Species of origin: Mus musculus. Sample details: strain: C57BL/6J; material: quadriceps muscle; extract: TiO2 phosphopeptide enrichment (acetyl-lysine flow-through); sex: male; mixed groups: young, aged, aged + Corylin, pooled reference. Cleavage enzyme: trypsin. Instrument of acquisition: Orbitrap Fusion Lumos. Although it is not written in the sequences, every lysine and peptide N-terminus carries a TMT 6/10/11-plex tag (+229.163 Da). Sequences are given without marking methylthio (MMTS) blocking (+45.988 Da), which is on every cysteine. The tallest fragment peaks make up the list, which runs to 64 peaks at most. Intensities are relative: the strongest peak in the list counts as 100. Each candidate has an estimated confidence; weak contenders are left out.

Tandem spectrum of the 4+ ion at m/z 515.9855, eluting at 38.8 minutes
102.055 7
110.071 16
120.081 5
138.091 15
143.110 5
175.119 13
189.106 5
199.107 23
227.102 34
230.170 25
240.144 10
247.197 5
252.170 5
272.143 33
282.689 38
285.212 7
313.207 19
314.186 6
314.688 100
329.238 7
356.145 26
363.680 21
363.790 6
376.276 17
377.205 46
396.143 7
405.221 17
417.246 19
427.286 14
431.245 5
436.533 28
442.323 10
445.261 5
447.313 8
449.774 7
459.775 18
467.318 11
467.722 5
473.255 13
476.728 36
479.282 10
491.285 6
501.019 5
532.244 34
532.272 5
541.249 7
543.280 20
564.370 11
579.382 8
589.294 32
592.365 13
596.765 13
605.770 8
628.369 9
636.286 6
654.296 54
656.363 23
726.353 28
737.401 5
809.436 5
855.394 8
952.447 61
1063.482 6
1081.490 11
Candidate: M[Oxidation]PS[Phospho]IPEEPEHGDLER, 99%
PTMs: oxidation on M1 and phosphorylation on S3 | Theoretical neutral mass: 2059.9125 Da | Precursor error: +0.2 ppm | Share of listed intensity explained: 56% | Bonds covered: 11 of 14 | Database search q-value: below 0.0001 | Protein match: Striated muscle-specific serine/threonine-protein kinase (Speg, Q62407) | Location: 1175-1189 | Species: Mus musculus | Neutral mass: 2059.913 Da | Residues the ladder does not order: P2-I4, L13-E14
Ions assigned: y1 at 175.12 | y3 at 417.25 | y4 at 532.27 | y5 at 589.29 | y6 at 726.35 | y6++ at 363.68 | y7 at 855.39 | y8 at 952.45 | y8++ at 476.73 | y9 at 1081.49 | y9++ at 541.25 | y10++ at 605.77 | y11++ at 654.30 | y11+++ at 436.53 | b1 at 377.21 | y8-H2O++ at 467.72 | y9-H2O at 1063.48 | y9-H2O++ at 532.24 | y10-H2O++ at 596.77 | b3-H3PO4 at 543.28 | b4-H3PO4 at 656.36 | internal-PE-CO at 199.11 | internal-PE at 227.10 | internal-PEE at 356.15 | immonium E at 102.06 | immonium H at 110.07 | tag ion at 230.17